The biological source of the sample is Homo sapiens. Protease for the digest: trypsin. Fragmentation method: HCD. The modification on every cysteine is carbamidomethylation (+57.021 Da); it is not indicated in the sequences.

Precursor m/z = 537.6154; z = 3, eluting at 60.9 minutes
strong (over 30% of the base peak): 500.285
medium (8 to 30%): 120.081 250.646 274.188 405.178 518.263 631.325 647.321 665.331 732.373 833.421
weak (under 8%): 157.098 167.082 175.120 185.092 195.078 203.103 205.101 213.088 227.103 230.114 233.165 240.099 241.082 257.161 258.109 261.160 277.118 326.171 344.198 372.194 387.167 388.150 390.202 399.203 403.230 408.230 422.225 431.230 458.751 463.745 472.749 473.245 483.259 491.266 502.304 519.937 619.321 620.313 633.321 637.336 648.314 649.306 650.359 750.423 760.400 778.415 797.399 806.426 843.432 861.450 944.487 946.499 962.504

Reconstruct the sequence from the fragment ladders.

The 3+ precursor at m/z 537.6154 corresponds to a neutral mass of 1609.824 Da.

Beginning at water plus a proton (19.018), read the y ions from the C-terminus:
y1 175.120: +156.102 = R
y2 274.188: +99.068 = V
y3 403.230: +129.042 = E
y4 500.285: +97.055 = P
y5 631.325: +131.040 = M
y6 732.373: +101.048 = T
y7 833.421: +101.048 = T
y8 946.499: +113.078 = L/I
Taking the last y ion from MH+ leaves 664.33 = a stretch that the mass alone does not identify

b ions read from the N-terminal end; the starting point is a proton (1.007):
b2 258.109: +257.102 = a gap, perhaps A + W, or C(+57.02) + P, or E + Q
b3 405.178: +147.069 = F
b4 518.263: +113.085 = L/I
b5 665.331: +147.068 = F
b6 778.415: +113.084 = L/I

Combined: [257.102]FLFLTTMPEVR. These steps give only the mass of each gap. L stands for leucine or isoleucine, which have the same mass.

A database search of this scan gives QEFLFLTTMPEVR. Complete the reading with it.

- QE: calculated 257.101, observed 257.102
Calculated mass 1609.817 Da; observed 1609.824 Da.

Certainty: 0.99
Ions assigned: F immonium 120.081; y1 175.120; TT-18 internal 185.092; TT internal 203.103; PE internal 227.103; a2 230.114; FL-28 internal 233.165; b2-18 240.099; b2-17 241.082; y4^2 250.646; y2-17 257.161; b2 258.109; FL internal 261.160; y2 274.188; EF internal 277.118; PEV internal 326.171; EFL-18 internal 372.194; b3-18 387.167; b3-17 388.150; EFL internal 390.202; y3 403.230; b3 405.178; FLF internal 408.230; y4-17 483.259; y4 500.285; b4 518.263; y5 631.325; a5 637.336; b5-18 647.321; b5 665.331; y6 732.373; a6 750.423; b6-18 760.400; b6 778.415; y7 833.421; b7-18 861.450; y8 946.499; b8-18 962.504